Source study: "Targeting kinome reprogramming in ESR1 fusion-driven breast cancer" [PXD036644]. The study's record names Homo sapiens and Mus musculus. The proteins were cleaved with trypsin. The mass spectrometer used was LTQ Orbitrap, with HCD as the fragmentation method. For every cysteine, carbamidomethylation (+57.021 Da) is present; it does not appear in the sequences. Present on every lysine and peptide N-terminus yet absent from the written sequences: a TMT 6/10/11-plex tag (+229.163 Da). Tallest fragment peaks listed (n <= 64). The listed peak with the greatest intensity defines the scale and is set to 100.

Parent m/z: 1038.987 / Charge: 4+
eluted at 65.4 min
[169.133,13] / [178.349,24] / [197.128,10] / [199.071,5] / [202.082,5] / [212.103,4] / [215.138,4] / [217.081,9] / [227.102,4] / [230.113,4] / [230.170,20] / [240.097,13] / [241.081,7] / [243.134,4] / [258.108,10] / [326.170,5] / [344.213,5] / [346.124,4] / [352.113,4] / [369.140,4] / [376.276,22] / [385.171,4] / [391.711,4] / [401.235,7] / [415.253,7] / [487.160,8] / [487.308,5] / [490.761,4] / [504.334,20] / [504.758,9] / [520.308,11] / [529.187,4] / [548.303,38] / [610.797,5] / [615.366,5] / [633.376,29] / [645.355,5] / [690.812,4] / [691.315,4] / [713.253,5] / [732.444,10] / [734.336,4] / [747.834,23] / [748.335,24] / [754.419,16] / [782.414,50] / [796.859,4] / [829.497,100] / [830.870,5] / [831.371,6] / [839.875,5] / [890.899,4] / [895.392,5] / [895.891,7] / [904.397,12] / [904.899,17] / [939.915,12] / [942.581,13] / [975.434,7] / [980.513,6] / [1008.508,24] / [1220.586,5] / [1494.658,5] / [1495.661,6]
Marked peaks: 169.13 (int PV-CO); 197.13 (int PV); 199.07 (int SE-H2O); 202.08 (int SN); 212.10 (int NP); 215.14 (int EI-CO); 217.08 (int SE); 227.10 (int PE); 230.11 (int AAS); 230.17 (cleaved tag); 240.10 (int EQ-H2O); 243.13 (int EI); 258.11 (int EQ); 326.17 (int PVE); 344.21 (b1); 346.12 (int SEE); 376.28 (y1); 385.17 (int PSEA); 391.71 (b5^2+); 401.24 (b2); 415.25 (y5^2+); 487.16 (int PDCN); 487.31 (y2-NH3); 504.33 (y2); 504.76 (b7^2+); 520.31 (a3); 548.30 (b3); 610.80 (b9^2+); 615.37 (y3-H2O); 633.38 (y3); 645.36 (b4); 690.81 (b10^2+); 691.32 (b10^2+ 13C); 713.25 (int PEPDCN); 732.44 (y4); 747.83 (b11^2+); 748.34 (b11^2+ 13C); 754.42 (a5); 782.41 (b5); 829.50 (y5); 830.87 (b13-H2O^2+); 831.37 (b13-H2O^2+ 13C); 839.88 (b13^2+); 895.39 (b14-H2O^2+); 895.89 (b14-NH3^2+); 904.40 (b14^2+); 904.90 (b14^2+ 13C); 939.92 (b15^2+); 942.58 (y6); 975.43 (b16^2+); 980.51 (a7); 1008.51 (b7); 1220.59 (b9); 1494.66 (b11); 1495.66 (b11 13C)
Likeliest peptide: NGFPHPEPDCNPSEAASEESNSEIEQEIPVEQK - 99%
Theoretical neutral mass: 4151.9272 Da
Intensity explained: 92%
Cleavages seen: 19 of 32
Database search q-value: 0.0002
Protein match: Nucleolar RNA helicase 2 (DDX21, Q9NR30)
Position in protein: 152-184
Measured neutral mass: 4151.919 Da